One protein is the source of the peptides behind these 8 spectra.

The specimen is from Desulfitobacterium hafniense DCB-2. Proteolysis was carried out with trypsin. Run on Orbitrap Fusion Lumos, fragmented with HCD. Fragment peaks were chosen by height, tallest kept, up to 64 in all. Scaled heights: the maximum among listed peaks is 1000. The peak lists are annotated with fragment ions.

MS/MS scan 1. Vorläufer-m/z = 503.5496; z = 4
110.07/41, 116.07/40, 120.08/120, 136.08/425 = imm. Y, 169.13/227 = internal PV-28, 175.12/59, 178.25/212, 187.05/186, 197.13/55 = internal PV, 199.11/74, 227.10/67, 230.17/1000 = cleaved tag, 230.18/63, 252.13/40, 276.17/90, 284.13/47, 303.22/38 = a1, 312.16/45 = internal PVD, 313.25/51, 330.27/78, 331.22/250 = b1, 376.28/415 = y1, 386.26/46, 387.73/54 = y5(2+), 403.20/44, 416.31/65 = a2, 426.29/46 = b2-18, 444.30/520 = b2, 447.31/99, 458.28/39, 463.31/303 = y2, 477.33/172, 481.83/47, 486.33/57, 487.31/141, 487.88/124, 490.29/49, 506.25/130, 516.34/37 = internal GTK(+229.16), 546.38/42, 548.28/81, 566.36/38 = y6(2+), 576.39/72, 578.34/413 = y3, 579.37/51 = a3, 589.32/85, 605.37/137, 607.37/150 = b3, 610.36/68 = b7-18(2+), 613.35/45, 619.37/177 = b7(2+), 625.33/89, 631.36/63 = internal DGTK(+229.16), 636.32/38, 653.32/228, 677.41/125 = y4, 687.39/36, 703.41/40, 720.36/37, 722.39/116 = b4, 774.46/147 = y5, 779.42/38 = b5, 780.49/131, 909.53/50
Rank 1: (+229.16)-TLYDGTK(+229.16)PVDSK(+229.16) [very high, 99%]

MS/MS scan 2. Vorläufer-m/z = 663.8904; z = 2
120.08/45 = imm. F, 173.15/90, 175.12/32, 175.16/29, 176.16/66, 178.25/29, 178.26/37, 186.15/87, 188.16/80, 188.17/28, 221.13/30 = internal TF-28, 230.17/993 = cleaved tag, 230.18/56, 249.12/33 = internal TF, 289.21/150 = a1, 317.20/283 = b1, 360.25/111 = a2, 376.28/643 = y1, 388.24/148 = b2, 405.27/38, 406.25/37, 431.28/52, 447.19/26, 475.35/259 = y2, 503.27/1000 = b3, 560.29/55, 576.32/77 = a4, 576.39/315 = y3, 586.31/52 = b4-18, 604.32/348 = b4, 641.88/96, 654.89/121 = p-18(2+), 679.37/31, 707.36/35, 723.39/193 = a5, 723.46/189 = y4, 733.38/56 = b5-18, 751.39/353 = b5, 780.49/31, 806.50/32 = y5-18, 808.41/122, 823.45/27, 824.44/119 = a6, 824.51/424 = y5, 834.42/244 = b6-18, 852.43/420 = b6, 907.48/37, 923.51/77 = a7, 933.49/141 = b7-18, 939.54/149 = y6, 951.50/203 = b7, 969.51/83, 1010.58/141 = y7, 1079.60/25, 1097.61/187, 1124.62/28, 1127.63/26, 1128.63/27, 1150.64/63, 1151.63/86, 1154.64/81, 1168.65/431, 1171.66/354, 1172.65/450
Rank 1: (+229.16)-SADTFTVK(+229.16) [very high, 99%]

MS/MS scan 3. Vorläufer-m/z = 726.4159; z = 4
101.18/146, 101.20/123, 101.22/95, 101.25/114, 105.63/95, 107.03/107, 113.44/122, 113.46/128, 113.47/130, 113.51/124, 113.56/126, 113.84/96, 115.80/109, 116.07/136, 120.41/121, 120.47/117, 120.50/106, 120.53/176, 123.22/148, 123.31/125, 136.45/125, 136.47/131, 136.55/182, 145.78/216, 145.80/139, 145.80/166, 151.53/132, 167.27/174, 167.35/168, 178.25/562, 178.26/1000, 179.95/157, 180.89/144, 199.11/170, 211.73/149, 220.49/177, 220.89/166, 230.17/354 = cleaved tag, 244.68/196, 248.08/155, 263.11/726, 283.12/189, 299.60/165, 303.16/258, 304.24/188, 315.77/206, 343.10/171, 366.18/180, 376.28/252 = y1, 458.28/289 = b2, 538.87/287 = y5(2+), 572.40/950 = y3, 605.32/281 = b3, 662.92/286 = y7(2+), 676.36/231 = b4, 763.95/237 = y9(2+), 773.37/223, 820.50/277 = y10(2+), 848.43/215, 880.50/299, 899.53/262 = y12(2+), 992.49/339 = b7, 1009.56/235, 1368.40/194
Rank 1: (+229.16)-N(+0.98)LM(+15.99)ATSQIGTLSDFTFK(+229.16)PVK(+229.16) [very high, 98%]

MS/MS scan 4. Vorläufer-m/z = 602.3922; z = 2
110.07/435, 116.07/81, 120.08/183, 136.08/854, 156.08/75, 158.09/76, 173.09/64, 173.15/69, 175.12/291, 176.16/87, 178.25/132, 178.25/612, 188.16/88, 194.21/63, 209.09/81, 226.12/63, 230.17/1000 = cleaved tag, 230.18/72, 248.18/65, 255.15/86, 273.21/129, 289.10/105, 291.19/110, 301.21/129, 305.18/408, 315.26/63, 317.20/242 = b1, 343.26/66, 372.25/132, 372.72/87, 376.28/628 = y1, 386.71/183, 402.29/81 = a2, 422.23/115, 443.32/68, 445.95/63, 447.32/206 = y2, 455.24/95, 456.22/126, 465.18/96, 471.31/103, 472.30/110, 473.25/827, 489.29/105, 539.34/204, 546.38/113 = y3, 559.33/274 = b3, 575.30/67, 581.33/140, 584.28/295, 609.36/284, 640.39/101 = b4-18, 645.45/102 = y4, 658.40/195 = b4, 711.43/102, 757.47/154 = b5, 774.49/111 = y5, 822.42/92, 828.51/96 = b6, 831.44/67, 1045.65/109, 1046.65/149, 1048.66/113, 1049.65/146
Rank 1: (+229.16)-SIEVVAK(+229.16) [very high, 99%]

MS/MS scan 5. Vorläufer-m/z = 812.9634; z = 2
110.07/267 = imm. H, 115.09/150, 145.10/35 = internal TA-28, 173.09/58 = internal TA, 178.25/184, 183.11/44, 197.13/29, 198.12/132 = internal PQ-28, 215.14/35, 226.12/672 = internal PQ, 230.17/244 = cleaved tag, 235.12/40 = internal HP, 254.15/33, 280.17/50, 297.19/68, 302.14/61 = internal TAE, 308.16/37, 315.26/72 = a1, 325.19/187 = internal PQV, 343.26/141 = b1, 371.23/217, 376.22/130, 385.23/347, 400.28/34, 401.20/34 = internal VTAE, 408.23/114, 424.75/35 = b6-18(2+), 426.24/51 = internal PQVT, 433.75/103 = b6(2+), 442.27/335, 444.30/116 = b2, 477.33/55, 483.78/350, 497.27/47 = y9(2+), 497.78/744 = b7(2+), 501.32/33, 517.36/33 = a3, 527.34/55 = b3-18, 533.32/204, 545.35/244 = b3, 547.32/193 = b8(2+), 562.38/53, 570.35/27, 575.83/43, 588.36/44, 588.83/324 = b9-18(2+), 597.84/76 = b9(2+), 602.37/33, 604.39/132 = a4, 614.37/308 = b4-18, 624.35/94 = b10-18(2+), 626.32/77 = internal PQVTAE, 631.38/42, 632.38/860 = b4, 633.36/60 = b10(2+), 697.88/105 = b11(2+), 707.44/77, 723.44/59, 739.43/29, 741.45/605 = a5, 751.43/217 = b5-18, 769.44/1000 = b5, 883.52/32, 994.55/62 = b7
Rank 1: (+229.16)-LTTSHPQVTAELV [very high, 99%]

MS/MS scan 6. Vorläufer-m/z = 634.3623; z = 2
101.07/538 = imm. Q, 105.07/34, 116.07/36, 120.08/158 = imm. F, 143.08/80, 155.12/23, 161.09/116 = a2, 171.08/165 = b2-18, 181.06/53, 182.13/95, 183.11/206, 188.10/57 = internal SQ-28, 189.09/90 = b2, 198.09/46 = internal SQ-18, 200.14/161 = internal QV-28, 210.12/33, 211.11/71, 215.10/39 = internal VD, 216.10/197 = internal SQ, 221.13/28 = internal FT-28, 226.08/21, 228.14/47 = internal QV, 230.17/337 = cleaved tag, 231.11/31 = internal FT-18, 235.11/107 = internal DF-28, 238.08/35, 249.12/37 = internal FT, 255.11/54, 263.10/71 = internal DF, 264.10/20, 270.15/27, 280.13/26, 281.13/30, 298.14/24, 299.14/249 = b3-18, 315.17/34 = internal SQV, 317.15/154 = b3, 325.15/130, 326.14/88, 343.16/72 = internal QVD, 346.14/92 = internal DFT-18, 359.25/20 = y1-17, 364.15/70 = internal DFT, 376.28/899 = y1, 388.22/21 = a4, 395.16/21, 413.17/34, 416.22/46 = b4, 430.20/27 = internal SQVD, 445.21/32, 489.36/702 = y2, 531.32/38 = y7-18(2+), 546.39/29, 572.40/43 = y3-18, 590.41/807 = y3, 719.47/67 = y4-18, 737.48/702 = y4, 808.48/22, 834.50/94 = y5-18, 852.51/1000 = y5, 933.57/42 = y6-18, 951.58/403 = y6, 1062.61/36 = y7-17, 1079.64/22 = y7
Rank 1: TSQVDFTLK(+229.16) [very high, 99%]

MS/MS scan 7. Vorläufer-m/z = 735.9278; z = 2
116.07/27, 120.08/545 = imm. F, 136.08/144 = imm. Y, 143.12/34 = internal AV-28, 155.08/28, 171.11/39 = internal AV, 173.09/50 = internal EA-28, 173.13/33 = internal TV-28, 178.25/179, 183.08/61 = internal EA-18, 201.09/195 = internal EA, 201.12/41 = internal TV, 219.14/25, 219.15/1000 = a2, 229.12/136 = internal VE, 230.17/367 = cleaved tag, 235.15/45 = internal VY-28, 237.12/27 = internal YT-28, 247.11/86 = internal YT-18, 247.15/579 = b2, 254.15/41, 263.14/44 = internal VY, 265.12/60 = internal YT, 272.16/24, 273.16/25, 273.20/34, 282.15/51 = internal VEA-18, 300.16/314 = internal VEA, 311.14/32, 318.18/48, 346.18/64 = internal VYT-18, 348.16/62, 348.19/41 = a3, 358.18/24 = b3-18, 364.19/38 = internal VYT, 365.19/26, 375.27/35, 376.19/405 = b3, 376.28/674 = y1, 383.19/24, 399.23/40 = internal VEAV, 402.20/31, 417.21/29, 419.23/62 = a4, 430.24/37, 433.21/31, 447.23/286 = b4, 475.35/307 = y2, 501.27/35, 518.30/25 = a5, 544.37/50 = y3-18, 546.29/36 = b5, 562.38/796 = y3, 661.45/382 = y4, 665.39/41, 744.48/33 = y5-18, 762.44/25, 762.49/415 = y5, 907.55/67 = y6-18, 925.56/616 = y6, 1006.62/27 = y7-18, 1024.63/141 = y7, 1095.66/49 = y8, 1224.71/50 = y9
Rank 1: FVEAVYTVSVK(+229.16) [very high, 99%]

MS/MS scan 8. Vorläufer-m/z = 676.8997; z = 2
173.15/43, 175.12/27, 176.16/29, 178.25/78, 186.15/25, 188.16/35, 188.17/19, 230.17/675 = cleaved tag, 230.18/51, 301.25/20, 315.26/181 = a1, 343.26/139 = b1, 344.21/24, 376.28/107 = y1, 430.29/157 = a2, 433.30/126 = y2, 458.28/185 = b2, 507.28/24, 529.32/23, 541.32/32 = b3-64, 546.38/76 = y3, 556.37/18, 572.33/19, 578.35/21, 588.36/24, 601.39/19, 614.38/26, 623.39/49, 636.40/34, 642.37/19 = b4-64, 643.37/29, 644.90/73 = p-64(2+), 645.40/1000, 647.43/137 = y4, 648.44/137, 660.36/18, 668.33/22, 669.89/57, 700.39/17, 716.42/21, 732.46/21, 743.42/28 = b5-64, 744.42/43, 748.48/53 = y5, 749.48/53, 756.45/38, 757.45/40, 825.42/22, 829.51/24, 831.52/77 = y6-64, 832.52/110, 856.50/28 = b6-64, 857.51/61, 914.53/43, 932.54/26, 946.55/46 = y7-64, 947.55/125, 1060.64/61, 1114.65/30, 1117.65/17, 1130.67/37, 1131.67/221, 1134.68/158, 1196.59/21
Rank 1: (+229.16)-IDM(+15.99)TTLGK(+229.16) [very high, 99%]

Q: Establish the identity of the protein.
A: Putative cell wall binding repeat 2-containing protein (Dhaf_4483, B8FWI6).

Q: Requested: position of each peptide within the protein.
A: SADTFTVK (319-326), FVEAVYTVSVK (369-379), NLMATSQIGTLSDFTFKPVK (494-513), LTTSHPQVTAELV (564-576), TSQVDFTLK (613-621), IDMTTLGK (781-788), TLYDGTKPVDSK (861-872), SIEVVAK (964-970).

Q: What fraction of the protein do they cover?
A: That is 88 of 1135 residues, so 8%.